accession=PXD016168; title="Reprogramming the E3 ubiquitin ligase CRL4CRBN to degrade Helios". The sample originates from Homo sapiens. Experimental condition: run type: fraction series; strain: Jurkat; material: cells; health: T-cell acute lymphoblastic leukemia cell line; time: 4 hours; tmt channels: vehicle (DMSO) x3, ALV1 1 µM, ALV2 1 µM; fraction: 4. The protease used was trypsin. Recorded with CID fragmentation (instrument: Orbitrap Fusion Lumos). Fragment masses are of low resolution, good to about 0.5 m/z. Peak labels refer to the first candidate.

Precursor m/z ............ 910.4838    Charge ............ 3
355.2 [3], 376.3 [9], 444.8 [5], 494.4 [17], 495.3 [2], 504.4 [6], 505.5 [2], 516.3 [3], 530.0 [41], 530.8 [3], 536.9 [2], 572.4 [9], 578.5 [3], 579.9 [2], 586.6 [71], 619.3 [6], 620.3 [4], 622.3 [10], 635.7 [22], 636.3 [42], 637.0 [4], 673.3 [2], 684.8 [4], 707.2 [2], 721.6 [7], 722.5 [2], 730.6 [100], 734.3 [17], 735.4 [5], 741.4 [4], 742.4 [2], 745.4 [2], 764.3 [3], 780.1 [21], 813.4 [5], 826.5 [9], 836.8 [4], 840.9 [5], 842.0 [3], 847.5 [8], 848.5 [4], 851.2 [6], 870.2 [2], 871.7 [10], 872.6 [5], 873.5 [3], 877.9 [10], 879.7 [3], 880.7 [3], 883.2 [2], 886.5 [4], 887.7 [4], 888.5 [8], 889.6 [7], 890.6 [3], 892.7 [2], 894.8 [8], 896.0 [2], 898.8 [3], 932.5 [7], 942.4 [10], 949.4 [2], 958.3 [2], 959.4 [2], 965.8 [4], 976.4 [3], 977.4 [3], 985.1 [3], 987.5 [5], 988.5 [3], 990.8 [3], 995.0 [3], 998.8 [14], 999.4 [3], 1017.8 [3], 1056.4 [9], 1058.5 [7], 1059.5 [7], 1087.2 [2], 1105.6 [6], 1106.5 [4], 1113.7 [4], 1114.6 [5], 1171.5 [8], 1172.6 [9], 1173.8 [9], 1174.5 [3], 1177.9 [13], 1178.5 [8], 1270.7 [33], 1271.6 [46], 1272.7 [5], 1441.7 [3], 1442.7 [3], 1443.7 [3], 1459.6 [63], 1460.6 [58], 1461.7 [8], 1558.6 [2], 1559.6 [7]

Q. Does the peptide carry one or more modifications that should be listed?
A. Yes: a TMT 6/10/11-plex tag on K21.

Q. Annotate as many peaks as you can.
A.
- y1 +K[TMT6plex], 376.3
- y2 +Q, 504.4
- y3 +D, 619.3
- y4 +D, 734.3
- y5 +L, 847.5
- y6 +E, 976.4
- y7 +E, 1105.6
- y10 +PQE, 1459.6
- y10++, 730.6
- y11 +V, 1558.6
- y11++, 780.1
- y13++ +AL, 871.7
- y15++ +FV, 995.0
- y18++ +PPY, 1173.8
- b6, 741.4
- b7 +F, 888.5
- b8 +V, 987.5
- b8++, 494.4
- b9 +A, 1058.5
- b9++, 530.0
- b10 +L, 1171.5
- b10++, 586.6
- b11 +V, 1270.7
- b11++, 636.3
- b15++, 877.9
- b16++ +E, 942.4
- b17++ +L, 998.8
- b18++ +D, 1056.4
- b20++ +DQ, 1177.9
- y2 13C, 505.5
- y4 13C, 735.4
- b6 13C, 742.4
- y5 13C, 848.5
- b8 13C, 988.5
- y7 13C, 1106.5
- y10 13C, 1460.6

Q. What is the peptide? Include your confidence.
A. RNIPPYFVALVPQEEELDDQK[TMT6plex] (prob. 99%)

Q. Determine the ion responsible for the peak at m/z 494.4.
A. The peak at m/z 494.4 is the ion b8++, which here means the first 8 residues (RNIPPYFV), charge 2+.

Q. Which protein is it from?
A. X-ray repair cross-complementing protein 6 (XRCC6, P12956), residues 404 to 424.